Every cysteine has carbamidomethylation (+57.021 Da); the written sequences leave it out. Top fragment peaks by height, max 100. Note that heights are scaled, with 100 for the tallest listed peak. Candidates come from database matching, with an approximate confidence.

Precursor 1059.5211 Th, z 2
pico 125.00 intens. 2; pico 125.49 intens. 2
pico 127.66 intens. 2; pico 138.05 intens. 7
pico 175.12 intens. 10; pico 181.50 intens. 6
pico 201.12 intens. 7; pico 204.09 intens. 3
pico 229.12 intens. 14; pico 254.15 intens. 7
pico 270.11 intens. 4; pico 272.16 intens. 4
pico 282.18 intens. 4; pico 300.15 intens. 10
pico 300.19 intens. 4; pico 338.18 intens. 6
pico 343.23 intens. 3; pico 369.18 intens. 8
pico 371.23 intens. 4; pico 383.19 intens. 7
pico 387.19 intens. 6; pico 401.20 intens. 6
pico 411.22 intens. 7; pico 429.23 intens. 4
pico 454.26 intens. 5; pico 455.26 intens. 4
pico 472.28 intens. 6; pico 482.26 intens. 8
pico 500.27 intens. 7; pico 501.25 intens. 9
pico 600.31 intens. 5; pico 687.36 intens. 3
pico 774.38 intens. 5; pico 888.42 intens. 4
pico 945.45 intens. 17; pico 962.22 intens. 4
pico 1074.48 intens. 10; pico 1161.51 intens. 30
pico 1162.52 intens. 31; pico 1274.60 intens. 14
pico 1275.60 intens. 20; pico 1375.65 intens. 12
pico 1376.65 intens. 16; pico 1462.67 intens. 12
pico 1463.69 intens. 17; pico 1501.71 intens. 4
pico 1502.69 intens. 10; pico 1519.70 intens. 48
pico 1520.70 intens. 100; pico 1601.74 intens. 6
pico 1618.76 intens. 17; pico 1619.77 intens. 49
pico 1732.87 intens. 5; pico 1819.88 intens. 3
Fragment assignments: {"175.12": "y(1) +R", "338.18": "y(2) +Y", "501.25": "y(3) +Y", "600.31": "y(4) +V", "774.38": "y(6) +SS", "888.42": "y(7) +N", "945.45": "y(8) +G", "1074.48": "y(9) +E", "1161.51": "y(10) +S", "1274.60": "y(11) +L", "1375.65": "y(12) +T", "1462.67": "y(13) +S", "1519.70": "y(14) +G", "1618.76": "y(15) +V", "229.12": "b(2) +VE", "300.15": "b(3) +A", "387.19": "b(4) +S", "500.27": "b(5) +L", "1502.69": "y(14)-NH3", "1601.74": "y(15)-NH3", "369.18": "b(4)-H2O", "482.26": "b(5)-H2O", "1501.71": "b(16)-NH3", "201.12": "a(2)", "272.16": "a(3)", "472.28": "a(5)", "282.18": "int. SLV-H2O", "300.19": "int. SLV", "371.23": "int. ASLV", "401.20": "int. EASL", "1162.52": "y(10) 13C", "1275.60": "y(11) 13C", "1376.65": "y(12) 13C"}
Candidates:
1. VEASLVGSTLSEGNSSVYYR - 0.99
Chemical formula: C91H144N24O34
Intensity explained: 61%
Cleavages seen: 17 of 19
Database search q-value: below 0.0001
Taxon: Toxoplasma gondii
Measured neutral mass: 2117.028 Da

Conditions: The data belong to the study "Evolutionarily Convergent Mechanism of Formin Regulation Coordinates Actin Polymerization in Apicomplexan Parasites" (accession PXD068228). organism=Toxoplasma gondii ME49. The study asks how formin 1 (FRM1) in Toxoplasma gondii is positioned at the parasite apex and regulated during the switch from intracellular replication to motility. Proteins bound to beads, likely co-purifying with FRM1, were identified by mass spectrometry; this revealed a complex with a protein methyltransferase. Sample details: strain: ME49; extract: in-gel tryptic digest. The enzyme used for digestion was trypsin. The spectra were recorded on Orbitrap Eclipse.